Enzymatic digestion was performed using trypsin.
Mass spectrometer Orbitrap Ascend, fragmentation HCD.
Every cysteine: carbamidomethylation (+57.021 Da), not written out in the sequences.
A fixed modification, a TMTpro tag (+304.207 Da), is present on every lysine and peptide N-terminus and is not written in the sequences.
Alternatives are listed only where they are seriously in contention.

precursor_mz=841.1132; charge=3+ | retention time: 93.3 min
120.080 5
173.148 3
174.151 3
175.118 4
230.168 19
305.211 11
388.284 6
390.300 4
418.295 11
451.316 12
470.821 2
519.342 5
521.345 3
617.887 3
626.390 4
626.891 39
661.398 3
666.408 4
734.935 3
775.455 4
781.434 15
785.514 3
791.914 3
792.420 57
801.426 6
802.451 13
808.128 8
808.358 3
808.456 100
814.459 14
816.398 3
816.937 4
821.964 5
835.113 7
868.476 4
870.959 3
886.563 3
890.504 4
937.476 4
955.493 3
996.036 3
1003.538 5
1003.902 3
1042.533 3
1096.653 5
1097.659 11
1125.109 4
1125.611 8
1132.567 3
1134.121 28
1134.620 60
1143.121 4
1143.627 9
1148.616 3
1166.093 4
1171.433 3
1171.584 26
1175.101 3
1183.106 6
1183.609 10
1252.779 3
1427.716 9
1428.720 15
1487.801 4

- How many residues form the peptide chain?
  14 amino acid residues.

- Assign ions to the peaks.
  y1 at 451.316; y3++ at 470.821; y4++ at 521.345; y6 at 1252.779; y6++ at 626.891; y10++ at 870.959; b1 at 418.295; b2 at 519.342; b3 at 666.408; b4 at 781.434; b6 at 955.493; y6-H2O++ at 617.887; y7-H3PO4++ at 661.398; y8-H3PO4++ at 734.935; y10-H3PO4++ at 821.964; y13-H3PO4++ at 1003.538; b8-H3PO4 at 1171.584; a1 at 390.300; prec-H3PO4+++ at 808.456; prec-H2O+++ at 835.113; F immonium at 120.080; tag ion at 305.211

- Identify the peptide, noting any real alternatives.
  {"LTFDSSFS(+79.97)PNTGKK": "99%"}

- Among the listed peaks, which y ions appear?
  y1, y3, y4, y6 and y10.

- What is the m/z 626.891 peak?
  At m/z 626.891: y6++, corresponding to the last 6 residues (PNTGKK), charge 2+.

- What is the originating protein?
  Non-selective voltage-gated ion channel VDAC1 (VDAC1, P21796, Homo sapiens), residues 97 to 110; it is shared, with other genes numbering 1.

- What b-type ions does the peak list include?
  b1, b2, b3, b4 and b6.